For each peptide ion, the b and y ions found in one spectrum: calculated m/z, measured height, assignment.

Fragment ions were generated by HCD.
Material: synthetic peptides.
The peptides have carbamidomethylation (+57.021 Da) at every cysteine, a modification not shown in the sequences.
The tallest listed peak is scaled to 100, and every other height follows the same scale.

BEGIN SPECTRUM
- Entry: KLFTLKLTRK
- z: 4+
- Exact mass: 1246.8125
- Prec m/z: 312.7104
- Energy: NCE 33
MZ	Rel. Int.	annotation
147.11	30	y1
242.19	9	b2
259.18	7	y4^2
323.22	16	y5^2
379.77	5	y6^2
389.25	43	b3
404.26	46	y3
430.29	9	y7^2
517.35	100	y4
645.44	52	y5
731.48	7	b6
758.52	11	y6
859.57	7	y7
END SPECTRUM

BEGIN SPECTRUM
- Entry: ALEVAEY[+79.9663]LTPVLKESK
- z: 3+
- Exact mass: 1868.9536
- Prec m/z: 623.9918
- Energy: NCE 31
MZ	Rel. Int.	annotation
147.11	15	y1
185.13	90	b2
234.14	29	y2
314.17	45	b3
363.19	11	y3
400.75	20	y7^2
491.28	22	y4
604.37	19	y5
629.33	10	y10^2
693.85	21	y11^2
729.37	78	y12^2
778.90	48	y13^2
800.49	100	y7
843.42	12	y14^2
901.54	33	y8
1014.62	12	y9
1257.65	9	y10
END SPECTRUM

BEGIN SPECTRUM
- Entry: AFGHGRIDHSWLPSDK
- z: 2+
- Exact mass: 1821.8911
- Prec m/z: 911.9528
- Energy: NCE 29
MZ	Rel. Int.	annotation
147.11	6	y1
262.14	9	y2
349.17	7	y3
446.22	100	y4
539.76	11	b10^2
559.31	17	y5
626.32	5	b6
632.80	12	b11^2
689.34	19	b12^2
745.39	4	y6
774.39	5	y13^2
832.42	4	y7
838.90	22	b15^2
854.43	33	b8
969.48	14	y8
991.49	11	b9
1078.52	7	b10
1264.60	17	b11
1377.68	55	b12
1410.71	4	y12
END SPECTRUM

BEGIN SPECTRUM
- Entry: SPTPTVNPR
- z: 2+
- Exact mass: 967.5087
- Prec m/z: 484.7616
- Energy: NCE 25
MZ	Rel. Int.	annotation
185.09	21	b2
272.17	3	y2
286.14	20	b3
342.20	35	y6^2
386.21	5	y3
392.72	29	y7^2
441.25	10	y8^2
586.33	8	y5
683.38	100	y6
784.43	23	y7
END SPECTRUM

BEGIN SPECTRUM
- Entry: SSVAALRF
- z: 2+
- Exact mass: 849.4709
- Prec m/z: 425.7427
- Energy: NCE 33
MZ	Rel. Int.	annotation
166.09	19	y1
175.07	12	b2
274.14	3	b3
322.19	4	y2
345.18	2	b4
435.27	10	y3
506.31	38	y4
577.35	100	y5
676.41	28	y6
685.40	3	b7
763.45	4	y7
END SPECTRUM

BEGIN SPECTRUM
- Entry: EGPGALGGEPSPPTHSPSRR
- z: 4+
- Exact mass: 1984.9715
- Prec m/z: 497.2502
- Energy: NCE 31
MZ	Rel. Int.	annotation
175.12	7	y1
187.07	7	b2
345.52	33	y9^3
370.20	1	y6^2
406.88	30	y11^3
412.18	6	b5
420.73	2	y7^2
469.25	23	y8^2
515.30	2	y4
517.78	77	y9^2
525.27	4	b6
561.29	26	y10^2
582.29	6	b7
602.34	2	y5
609.82	100	y11^2
639.31	6	b8
702.85	4	y13^2
731.36	12	y14^2
768.35	5	b9
787.91	1	y15^2
END SPECTRUM